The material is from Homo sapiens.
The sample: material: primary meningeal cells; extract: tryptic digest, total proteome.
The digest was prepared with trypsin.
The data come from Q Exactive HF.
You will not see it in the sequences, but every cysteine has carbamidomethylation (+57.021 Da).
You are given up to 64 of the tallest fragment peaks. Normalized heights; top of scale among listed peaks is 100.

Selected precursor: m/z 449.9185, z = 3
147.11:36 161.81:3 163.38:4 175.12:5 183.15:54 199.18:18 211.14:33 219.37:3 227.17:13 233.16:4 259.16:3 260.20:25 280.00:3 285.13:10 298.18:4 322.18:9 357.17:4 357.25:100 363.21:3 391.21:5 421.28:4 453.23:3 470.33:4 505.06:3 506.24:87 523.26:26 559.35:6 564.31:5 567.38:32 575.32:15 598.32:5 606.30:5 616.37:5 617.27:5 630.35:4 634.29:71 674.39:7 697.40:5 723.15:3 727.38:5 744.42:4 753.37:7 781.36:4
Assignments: 147.11 y1, 183.15 int(PL-CO), 211.14 int(PL), 260.20 y2, 357.25 y3, 363.21 a3, 391.21 b3, 421.28 int(PLPL), 470.33 y4, 506.24 b4, 567.38 y5, 606.30 a5, 617.27 b5-NH3, 634.29 b5, 753.37 a6, 781.36 b6
Top candidate: RFSDQFPLPLK - high, 99%
Explained intensity: 72%; Cleavages seen: 8 of 10; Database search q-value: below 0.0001; Order not fixed by the main ion series: R1-S3